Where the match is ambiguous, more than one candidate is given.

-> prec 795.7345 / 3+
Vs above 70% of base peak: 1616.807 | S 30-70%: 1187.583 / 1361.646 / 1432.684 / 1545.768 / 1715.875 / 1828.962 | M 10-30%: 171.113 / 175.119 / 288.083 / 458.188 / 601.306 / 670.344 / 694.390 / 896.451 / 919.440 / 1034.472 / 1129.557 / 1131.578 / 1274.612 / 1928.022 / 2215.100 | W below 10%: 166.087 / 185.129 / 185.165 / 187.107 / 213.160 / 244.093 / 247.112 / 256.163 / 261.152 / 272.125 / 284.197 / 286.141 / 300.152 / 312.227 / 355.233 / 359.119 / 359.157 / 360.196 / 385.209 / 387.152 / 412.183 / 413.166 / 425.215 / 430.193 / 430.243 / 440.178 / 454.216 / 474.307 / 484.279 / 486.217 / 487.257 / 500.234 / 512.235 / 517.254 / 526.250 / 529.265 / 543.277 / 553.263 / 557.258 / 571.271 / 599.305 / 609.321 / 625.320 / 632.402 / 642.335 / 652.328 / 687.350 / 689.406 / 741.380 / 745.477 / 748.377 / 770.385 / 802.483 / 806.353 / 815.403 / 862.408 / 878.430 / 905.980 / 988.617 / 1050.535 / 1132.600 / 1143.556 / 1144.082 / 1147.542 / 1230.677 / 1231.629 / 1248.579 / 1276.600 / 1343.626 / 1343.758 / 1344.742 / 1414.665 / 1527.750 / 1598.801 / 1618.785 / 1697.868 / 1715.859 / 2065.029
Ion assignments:
175.119 → y1 +R
1715.859 → y15
1828.962 → y16 +I
2215.100 → y19 +EEQ
171.113 → b2 +AV
300.152 → b3 +E
557.258 → b5 +EQ
670.344 → b6 +I
905.980 → y16-H2O++
652.328 → b6-H2O
748.377 → b13-NH3++
2065.029 → b18-H2O
529.265 → a5
Call: AVEEQIESLREEVPEESKAGR
Estimated confidence: 0.80

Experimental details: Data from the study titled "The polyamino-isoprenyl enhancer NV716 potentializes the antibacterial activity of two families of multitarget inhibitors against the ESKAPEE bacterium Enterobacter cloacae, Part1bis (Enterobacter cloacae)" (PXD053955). The sample was sourced from Enterobacter cloacae. Sample conditions: strain: ATCC 23355; material: cell lysate; extract: streptavidin enrichment of click-labelled proteins. Proteins were digested with trypsin. Acquisition instrument: Q Exactive Plus. Note that fragments of known charge are reported as if singly charged.